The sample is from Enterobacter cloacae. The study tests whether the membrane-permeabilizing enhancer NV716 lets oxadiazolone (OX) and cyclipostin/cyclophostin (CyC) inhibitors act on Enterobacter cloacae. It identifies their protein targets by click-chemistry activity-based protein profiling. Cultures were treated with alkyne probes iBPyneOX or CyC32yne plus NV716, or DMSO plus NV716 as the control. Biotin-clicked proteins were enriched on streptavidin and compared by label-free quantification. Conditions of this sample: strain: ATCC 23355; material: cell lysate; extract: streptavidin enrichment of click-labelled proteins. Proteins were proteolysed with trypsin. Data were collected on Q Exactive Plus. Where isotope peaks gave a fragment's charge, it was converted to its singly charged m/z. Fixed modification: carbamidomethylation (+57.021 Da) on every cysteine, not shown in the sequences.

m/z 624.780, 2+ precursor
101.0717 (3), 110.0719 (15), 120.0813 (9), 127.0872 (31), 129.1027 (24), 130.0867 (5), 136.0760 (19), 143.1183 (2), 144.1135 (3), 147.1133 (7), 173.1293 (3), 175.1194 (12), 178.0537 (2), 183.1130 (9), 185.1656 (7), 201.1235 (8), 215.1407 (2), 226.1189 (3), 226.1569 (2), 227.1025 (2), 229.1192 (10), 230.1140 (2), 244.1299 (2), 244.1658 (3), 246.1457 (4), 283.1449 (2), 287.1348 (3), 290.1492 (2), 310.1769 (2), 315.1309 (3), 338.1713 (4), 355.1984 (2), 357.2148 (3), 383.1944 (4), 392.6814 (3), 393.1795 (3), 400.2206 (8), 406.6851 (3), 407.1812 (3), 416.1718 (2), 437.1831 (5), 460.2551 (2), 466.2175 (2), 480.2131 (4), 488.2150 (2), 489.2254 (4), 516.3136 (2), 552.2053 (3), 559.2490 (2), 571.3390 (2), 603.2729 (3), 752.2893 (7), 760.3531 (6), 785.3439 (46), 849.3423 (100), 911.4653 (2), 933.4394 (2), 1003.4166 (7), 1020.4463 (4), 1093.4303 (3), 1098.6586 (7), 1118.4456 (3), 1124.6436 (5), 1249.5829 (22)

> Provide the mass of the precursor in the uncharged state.
By the relation M = (m/z − 1.00728) × 2, M is 1247.545 Da.

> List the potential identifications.
IDK(+43.01)PEADM(+15.99)DR
ID confidence: 90%
Lower-ranked matches: none found

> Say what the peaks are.
175.1194 [y1]; 201.1235 [a2]; 229.1192 [b2]; 290.1492 [y2]; 383.1944 [b3-NH3]; 400.2206 [b3]; 416.1718 [y7-H2O++]; 437.1831 [y3]; 480.2131 [b8++]; 488.2150 [y4-CH4SO]; 552.2053 [y4]; 559.2490 [y5-CH4SO]; 752.2893 [y6]; 785.3439 [y7-CH4SO]; 849.3423 [y7]; 1003.4166 [y8-NH3]; 1020.4463 [y8]; 1118.4456 [y9-NH3]

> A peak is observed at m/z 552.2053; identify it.
That peak, m/z 552.2053, is y4: the last 4 residues (DMDR), charge 1+.